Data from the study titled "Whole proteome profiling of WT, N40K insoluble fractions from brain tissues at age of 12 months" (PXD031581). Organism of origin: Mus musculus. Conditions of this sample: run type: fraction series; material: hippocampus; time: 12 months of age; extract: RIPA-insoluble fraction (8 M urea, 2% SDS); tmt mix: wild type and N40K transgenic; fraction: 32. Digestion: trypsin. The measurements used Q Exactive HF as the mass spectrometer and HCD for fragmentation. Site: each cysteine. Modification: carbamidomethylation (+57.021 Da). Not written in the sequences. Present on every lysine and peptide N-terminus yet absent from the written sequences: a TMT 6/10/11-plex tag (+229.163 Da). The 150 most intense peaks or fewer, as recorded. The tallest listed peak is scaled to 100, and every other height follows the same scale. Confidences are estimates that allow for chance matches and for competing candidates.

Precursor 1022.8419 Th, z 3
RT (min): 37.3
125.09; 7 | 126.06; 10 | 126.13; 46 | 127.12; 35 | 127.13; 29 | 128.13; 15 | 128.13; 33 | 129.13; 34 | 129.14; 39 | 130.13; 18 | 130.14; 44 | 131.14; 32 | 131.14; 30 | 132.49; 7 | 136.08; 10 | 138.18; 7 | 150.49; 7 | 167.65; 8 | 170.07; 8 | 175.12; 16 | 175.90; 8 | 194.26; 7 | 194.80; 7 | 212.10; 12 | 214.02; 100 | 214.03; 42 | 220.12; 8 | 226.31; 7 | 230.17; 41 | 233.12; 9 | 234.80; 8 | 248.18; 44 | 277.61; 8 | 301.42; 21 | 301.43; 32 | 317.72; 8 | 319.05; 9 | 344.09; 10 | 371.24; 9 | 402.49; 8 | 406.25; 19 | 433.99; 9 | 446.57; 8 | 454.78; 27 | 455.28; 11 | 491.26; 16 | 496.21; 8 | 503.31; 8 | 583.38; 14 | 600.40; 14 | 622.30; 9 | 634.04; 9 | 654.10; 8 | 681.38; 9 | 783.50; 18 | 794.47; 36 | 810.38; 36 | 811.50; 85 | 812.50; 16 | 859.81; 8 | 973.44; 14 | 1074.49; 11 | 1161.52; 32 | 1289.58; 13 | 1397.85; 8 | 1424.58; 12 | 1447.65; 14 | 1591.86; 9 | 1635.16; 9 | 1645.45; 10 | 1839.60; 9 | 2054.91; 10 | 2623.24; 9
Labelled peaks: {"175.12": "y1", "491.26": "y5", "622.30": "y6", "810.38": "y8", "973.44": "y9", "1074.49": "y10", "1161.52": "y11", "1289.58": "y12", "1447.65": "y14", "600.40": "b3", "811.50": "b5", "406.25": "b5 2+", "454.78": "b6 2+", "503.31": "b7 2+", "583.38": "b3-NH3", "794.47": "b5-NH3", "783.50": "a5", "136.08": "immonium Y", "230.17": "cleaved tag", "126.13": "reporter", "127.12": "reporter", "127.13": "reporter", "128.13": "reporter", "128.13": "reporter", "129.13": "reporter", "129.14": "reporter", "130.13": "reporter", "130.14": "reporter", "131.14": "reporter", "131.14": "reporter", "455.28": "b6 2+ 13C", "812.50": "b5 13C"}
Leading candidate: RTLPNPPPEEASTGTQSTYSTMGTASR
Confidence: high
Modified residues: only the fixed ones | Elemental formula: C125[13C]4H209N36[15N]O47S | Monoisotopic mass: 3065.4927 Da | Precursor mass error: +3.6 ppm | Backbone bonds with an ion: 13 of 26 | Source protein: Protein piccolo (Pclo, Q9QYX7) | Protein's organism: Mus musculus | Neutral mass: 3065.504 Da